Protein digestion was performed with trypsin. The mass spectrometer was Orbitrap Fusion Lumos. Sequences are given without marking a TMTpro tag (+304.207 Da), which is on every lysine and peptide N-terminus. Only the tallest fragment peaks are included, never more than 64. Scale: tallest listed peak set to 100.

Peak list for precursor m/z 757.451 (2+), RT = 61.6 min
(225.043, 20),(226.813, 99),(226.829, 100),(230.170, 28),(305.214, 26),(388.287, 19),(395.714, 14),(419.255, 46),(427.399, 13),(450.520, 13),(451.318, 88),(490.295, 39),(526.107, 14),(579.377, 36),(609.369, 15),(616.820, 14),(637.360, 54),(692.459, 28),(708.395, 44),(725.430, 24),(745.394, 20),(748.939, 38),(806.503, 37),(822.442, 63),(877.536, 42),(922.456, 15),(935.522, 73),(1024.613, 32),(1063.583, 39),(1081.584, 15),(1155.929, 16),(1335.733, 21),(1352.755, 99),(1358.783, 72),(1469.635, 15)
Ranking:
- NAFANLQK - 0.99
Calculated mass: 1512.8910 Da | Matched intensity: 53% | Bonds covered: 7 of 7 | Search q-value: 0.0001 | Measured neutral mass: 1512.887 Da
Interpreted peaks: tag ion 305.214, b1 419.255, y1 451.318, b2 490.295, y2 579.377, a3 609.369, b3 637.360, y3 692.459, b4 708.395, p-NH3(2+) 748.939, y4 806.503, b5 822.442, y5 877.536, b6 935.522, y6 1024.613, b7 1063.583